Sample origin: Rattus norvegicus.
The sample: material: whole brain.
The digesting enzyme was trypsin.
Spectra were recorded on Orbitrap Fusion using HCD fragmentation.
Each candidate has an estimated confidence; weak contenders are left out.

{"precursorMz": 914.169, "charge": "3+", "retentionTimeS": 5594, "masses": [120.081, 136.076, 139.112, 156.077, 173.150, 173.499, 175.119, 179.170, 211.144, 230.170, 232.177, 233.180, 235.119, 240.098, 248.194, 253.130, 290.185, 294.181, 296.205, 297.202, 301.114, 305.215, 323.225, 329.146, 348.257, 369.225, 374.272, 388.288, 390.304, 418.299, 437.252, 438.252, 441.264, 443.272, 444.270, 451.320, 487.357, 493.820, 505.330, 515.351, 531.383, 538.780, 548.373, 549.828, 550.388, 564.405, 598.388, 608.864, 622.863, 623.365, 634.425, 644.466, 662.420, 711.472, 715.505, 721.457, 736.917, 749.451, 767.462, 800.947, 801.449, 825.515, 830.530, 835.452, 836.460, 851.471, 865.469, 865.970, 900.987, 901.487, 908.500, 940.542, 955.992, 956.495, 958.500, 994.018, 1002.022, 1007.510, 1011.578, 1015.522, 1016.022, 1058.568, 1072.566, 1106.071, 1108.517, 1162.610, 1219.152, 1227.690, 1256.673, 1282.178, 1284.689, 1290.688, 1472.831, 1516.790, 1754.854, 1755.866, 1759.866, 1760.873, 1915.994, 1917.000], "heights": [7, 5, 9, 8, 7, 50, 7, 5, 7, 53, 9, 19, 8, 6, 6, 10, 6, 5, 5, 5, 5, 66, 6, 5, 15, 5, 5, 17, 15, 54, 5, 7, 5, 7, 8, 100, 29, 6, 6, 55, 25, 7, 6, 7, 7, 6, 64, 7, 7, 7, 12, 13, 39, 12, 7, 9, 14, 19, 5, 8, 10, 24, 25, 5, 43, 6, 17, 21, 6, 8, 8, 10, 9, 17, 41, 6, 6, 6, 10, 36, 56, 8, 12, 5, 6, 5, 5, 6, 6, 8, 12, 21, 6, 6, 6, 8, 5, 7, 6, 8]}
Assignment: [+304.2071]-LILADREEVEQEADNIFK[+304.2071] (firm, 99%)
Chemical formula: C109[13C]14H200N26[15N]4O39; Share of listed intensity explained: 51%; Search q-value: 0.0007; Protein: diphthine methyl ester synthase (Dph5, F7F6W5); Residues: 53-70; Taxon: Rattus norvegicus; Observed mass: 2739.485 Da
Fragment annotation:
y_1+: 451.32
y_2+: 598.39
y_3+: 711.47
y_4+: 825.52
y_5+: 940.54
y_6+: 1011.58
y_13++: 955.99
b_1+: 418.30
b_2+: 531.38
b_3+: 644.47
b_4+: 715.51
b_5+: 830.53
b_6++: 493.82
b_8++: 622.86
b_10+: 1472.83
b_10++: 736.92
b_11++: 800.95
b_12++: 865.47
b_13++: 900.99
b_14+: 1915.99
b_14++: 958.50
b_15++: 1015.52
b_7-NH3++: 549.83
b_8-NH3+: 1227.69
a_1+: 390.30
precursor-NH3+++: 908.50
int ADN: 301.11
int QEA: 329.15
Imm-F: 120.08
whole tag: 305.22
b_8++ isotope: 623.37
b_11++ isotope: 801.45
b_12++ isotope: 865.97
b_13++ isotope: 901.49
y_13++ isotope: 956.50
b_15++ isotope: 1016.02
b_14+ isotope: 1917.00